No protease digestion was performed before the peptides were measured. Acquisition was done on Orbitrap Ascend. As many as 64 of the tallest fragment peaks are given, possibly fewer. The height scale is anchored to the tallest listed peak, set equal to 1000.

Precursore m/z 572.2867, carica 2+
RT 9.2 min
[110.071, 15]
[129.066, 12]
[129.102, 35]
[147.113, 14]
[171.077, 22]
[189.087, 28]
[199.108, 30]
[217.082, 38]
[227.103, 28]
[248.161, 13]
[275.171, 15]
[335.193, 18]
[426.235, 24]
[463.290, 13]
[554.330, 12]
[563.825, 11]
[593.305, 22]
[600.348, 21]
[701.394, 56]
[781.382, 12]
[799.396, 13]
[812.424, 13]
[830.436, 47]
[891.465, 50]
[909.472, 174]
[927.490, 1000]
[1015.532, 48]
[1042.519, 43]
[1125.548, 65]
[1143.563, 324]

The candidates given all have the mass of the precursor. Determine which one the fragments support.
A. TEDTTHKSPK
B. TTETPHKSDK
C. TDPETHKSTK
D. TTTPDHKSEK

Choose C, TDPETHKSTK.

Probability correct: 0.99
Explained peaks: imm H at 110.07 | y1-18 at 129.10 | y1 at 147.11 | a2 at 189.09 | int PE-28 at 199.11 | b2 at 217.08 | int PE at 227.10 | y2 at 248.16 | y3 at 335.19 | y4 at 463.29 | int PETHK at 593.31 | y5 at 600.35 | y6 at 701.39 | y7-18 at 812.42 | y7 at 830.44 | y8-18 at 909.47 | y8 at 927.49 | y9 at 1042.52 | parent at 1143.56